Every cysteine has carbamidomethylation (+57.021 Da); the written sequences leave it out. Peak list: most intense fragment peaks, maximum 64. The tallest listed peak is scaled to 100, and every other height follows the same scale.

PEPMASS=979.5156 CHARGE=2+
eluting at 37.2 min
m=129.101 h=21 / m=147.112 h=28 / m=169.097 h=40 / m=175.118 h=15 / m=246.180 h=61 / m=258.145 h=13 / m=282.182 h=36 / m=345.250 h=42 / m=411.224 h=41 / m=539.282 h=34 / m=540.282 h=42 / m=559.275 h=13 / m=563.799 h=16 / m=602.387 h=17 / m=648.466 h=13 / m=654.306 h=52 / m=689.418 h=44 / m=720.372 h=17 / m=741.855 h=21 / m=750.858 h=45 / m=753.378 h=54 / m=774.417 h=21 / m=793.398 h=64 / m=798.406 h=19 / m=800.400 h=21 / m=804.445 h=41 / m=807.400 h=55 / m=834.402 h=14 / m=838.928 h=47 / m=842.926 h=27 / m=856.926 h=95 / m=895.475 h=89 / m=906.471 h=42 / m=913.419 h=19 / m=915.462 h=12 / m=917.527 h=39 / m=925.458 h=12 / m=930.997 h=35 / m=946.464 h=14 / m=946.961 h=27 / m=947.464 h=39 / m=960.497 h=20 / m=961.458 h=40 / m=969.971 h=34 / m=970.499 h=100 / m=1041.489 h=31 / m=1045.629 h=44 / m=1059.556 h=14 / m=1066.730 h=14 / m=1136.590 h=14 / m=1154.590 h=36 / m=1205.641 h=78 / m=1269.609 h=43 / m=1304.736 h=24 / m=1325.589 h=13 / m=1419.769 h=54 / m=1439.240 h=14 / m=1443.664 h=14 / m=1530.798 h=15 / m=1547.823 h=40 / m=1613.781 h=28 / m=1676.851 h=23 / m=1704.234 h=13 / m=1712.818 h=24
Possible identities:
1) PALEQDVCKIDSSGIVVK, probability 0.99
Modifications: only the fixed ones
Chemical formula: C84H144N22O29S
Calculated monoisotopic mass: 1957.0190 Da
Intensity explained: 75%
Bonds covered: 17 of 17
Matched peaks: 129.101 y1-H2O; 147.112 y1; 169.097 b2; 246.180 y2; 258.145 internal SGI; 282.182 b3; 345.250 y3; 411.224 b4; 539.282 b5; 602.387 y6; 654.306 b6; 689.418 y7; 741.855 b14-H2O^2; 750.858 b14^2; 753.378 b7; 774.417 y14^2; 798.406 b15-H2O^2; 804.445 y8; 807.400 b15^2; 838.928 y15^2; 856.926 b16^2; 895.475 y16^2; 906.471 b17^2; 913.419 b8; 917.527 y9; 930.997 y17^2; 970.499 precursor-H2O^2; 1041.489 b9; 1045.629 y10; 1136.590 b10-H2O; 1154.590 b10; 1205.641 y11; 1269.609 b11; 1304.736 y12; 1419.769 y13; 1443.664 b13; 1530.798 y14-NH3; 1547.823 y14; 1613.781 b15; 1676.851 y15

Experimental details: Experimental condition: run type: standard. Fragmentation: HCD. Origin: chemical peptide synthesis.